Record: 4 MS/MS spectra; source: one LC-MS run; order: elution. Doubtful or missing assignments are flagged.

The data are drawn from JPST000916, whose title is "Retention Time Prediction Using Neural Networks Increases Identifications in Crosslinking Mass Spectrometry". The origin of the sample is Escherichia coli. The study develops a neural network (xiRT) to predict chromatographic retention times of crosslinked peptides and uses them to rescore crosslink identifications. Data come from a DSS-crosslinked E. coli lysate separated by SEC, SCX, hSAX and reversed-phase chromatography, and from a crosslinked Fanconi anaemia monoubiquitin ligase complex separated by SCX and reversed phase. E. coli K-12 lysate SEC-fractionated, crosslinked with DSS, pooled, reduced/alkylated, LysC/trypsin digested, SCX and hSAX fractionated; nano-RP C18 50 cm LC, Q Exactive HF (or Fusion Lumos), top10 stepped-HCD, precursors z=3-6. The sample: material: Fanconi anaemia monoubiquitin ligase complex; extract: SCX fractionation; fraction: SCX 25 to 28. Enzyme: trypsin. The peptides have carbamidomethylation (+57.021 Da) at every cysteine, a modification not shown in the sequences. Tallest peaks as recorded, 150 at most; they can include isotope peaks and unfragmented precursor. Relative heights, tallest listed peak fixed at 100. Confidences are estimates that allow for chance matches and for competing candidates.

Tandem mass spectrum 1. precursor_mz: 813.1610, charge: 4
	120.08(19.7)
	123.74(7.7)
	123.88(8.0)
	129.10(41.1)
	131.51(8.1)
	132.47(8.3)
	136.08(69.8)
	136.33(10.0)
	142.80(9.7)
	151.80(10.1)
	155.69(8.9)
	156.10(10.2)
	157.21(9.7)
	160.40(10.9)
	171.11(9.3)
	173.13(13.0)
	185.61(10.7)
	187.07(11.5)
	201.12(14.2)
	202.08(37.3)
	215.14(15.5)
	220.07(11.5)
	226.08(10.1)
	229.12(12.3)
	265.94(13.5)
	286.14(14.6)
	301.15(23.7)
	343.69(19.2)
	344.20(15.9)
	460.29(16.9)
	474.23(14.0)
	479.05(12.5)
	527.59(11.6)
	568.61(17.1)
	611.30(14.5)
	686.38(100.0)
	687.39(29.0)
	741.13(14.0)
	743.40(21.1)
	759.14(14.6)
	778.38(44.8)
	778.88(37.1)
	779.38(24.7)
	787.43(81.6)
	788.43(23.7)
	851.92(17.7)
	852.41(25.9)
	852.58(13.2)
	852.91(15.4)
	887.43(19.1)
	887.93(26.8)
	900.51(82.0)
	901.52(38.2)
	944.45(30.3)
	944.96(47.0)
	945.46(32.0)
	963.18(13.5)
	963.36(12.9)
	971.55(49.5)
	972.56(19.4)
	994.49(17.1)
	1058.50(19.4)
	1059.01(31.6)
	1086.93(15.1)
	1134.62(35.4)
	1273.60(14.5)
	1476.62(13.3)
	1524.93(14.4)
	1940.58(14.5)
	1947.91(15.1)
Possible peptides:
  SNVYGKNHDTGVSPVFAGGVEYAITPEIATR [90%]
Marked peaks: 120.08 -> immonium F; 136.08 -> immonium Y; 201.12 -> int(VE-CO); 202.08 -> b2; 215.14 -> int(IT); 229.12 -> int(VE); 286.14 -> int(GVE); 301.15 -> b3; 343.69 -> y6^2+; 344.20 -> int(PVF); 460.29 -> y4; 686.38 -> y6; 687.39 -> y6 M+1; 778.38 -> b15^2+; 778.88 -> b15^2+ M+1; 779.38 -> b15^2+ M+2; 787.43 -> y7; 788.43 -> y7 M+1; 851.92 -> b16^2+; 852.41 -> b16^2+ M+1; 852.91 -> b16^2+ M+2; 887.43 -> b17^2+; 887.93 -> b17^2+ M+1; 900.51 -> y8; 901.52 -> y8 M+1; 944.45 -> b19^2+; 944.96 -> b19^2+ M+1; 945.46 -> b19^2+ M+2; 971.55 -> y9; 972.56 -> y9 M+1; 1058.50 -> b21^2+; 1059.01 -> b21^2+ M+1; 1134.62 -> y10

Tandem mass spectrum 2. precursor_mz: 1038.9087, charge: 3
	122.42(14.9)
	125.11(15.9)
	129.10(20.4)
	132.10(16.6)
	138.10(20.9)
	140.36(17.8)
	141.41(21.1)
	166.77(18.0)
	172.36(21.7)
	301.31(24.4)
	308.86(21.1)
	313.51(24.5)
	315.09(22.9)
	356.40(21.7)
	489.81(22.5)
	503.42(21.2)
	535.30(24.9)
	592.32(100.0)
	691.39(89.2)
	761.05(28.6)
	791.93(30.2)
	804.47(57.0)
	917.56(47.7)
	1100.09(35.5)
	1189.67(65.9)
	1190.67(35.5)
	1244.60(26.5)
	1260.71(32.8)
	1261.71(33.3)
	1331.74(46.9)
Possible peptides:
  VKIIGSGVGGITETDATLAAASNAILVGFNVR [90%]
Marked peaks: 535.30 -> y4; 592.32 -> y5; 691.39 -> y6; 804.47 -> y7; 917.56 -> y8; 1189.67 -> y11; 1190.67 -> y11 M+1; 1260.71 -> y12; 1261.71 -> y12 M+1; 1331.74 -> y13

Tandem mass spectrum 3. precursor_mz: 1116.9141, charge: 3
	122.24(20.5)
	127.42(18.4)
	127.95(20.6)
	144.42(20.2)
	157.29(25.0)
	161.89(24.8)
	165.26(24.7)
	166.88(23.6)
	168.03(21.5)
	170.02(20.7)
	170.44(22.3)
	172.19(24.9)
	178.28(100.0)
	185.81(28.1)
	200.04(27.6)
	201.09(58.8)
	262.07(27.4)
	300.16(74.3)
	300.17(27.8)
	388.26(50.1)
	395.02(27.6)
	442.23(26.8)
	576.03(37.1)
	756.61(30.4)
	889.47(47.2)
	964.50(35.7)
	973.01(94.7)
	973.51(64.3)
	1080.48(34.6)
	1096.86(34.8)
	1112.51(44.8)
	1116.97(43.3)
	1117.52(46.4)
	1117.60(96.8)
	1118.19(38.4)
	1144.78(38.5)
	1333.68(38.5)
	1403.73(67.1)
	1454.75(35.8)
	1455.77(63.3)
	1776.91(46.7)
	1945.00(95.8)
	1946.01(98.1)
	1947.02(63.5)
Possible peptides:
  EAVAATGATASVIYVPAPFCKDSILEAIDAGIK [60%]
Marked peaks: 201.09 -> b2; 300.16 -> b3; 300.17 -> y6-NH3^2+; 388.26 -> y4; 442.23 -> b5; 964.50 -> y18-NH3^2+; 973.01 -> y18^2+; 973.51 -> y18^2+ M+1; 1403.73 -> y27^2+; 1776.91 -> y16; 1945.00 -> y18; 1946.01 -> y18 M+1; 1947.02 -> y18 M+2

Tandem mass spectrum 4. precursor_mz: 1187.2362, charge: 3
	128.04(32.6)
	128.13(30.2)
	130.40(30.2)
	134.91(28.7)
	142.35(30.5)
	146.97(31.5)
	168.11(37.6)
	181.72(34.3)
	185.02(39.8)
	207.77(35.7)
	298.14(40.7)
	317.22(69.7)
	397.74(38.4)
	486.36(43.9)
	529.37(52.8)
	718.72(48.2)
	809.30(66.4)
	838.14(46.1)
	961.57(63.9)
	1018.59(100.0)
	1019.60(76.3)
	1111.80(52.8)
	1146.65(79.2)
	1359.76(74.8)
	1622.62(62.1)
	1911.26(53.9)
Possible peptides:
  SSATAEDM[Oxidation]PDASFAGQQETFLNVQGFDAVLVAVK [60%]
Marked peaks: 317.22 -> y3; 529.37 -> y5; 809.30 -> b8; 961.57 -> y9; 1018.59 -> y10; 1019.60 -> y10 M+1; 1146.65 -> y11; 1359.76 -> y13